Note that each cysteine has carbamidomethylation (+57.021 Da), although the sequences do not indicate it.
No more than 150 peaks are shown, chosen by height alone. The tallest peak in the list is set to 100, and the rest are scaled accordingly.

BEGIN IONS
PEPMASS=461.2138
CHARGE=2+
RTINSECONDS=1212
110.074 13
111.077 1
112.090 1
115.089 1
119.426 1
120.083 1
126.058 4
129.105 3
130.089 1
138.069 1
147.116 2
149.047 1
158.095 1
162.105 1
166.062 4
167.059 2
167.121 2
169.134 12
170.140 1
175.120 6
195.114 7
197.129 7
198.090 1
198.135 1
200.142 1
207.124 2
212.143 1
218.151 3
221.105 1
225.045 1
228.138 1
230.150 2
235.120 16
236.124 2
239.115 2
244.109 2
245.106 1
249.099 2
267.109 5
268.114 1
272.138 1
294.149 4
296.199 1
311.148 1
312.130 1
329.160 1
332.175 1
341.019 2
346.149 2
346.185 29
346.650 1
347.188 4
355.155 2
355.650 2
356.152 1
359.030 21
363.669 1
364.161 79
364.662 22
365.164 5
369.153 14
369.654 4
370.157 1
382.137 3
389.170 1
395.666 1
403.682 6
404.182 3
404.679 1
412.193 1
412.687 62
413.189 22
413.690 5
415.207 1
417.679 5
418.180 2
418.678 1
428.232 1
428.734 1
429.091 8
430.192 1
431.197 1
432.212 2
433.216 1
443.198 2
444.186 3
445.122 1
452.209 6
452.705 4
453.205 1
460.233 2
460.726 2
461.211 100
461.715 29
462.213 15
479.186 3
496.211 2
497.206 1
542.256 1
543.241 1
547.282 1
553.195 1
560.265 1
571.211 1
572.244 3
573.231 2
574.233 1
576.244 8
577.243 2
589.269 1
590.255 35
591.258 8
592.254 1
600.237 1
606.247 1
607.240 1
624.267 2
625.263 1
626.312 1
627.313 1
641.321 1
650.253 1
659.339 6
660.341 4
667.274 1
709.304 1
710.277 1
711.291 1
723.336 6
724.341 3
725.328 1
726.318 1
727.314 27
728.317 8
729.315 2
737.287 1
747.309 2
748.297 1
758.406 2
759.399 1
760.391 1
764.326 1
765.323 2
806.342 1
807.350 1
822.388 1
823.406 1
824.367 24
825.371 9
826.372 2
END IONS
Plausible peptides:
  PPHEN(deam)GNR - confident, 98%
Mods: deamidation on N5 | Chemical formula: C37H56N14O14 | Matched intensity: 75% | From protein: Serine/threonine-protein phosphatase 6 regulatory subunit 2 (PPP6R2, O75170) | Observed mass: 920.413 Da
Peak identities:
imm(H)	110.074
imm(H) M+1	111.077
y1-NH3+	158.095
a2+	167.121
y1+	175.120
b2+	195.114
int PH-CO	207.124
int PH	235.120
int PH M+1	236.124
int HE-CO	239.115
int HE-H2O	249.099
int HE	267.109
int HE M+1	268.114
y2-NH3+	272.138
y3-NH3+	329.160
b3+	332.175
y3+	346.185
y3+ M+1	347.188
y6-H2O++	355.155
y6-NH3++	355.650
y6-NH3++ M+1	356.152
y6++	364.161
y6++ M+1	364.662
y6++ M+2	365.164
int HEN(deam)	382.137
y7-H2O++	403.682
y7-H2O++ M+1	404.182
y7++	412.687
y7++ M+1	413.189
y7++ M+2	413.690
y4-NH3+	444.186
parent-H2O++	452.209
parent++	461.211
parent++ M+1	461.715
parent++ M+2	462.213
y5-H2O+	572.244
y5-NH3+	573.231
y5-NH3+ M+1	574.233
b5+	576.244
b5+ M+1	577.243
y5+	590.255
y5+ M+1	591.258
int PHEN(deam)GN	650.253
y6-H2O+	709.304
y6+	727.314
y6+ M+1	728.317
y6+ M+2	729.315
b7+	747.309
y7+	824.367
y7+ M+1	825.371
y7+ M+2	826.372

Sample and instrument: The sample is from Homo sapiens. Method used for fragmentation: HCD.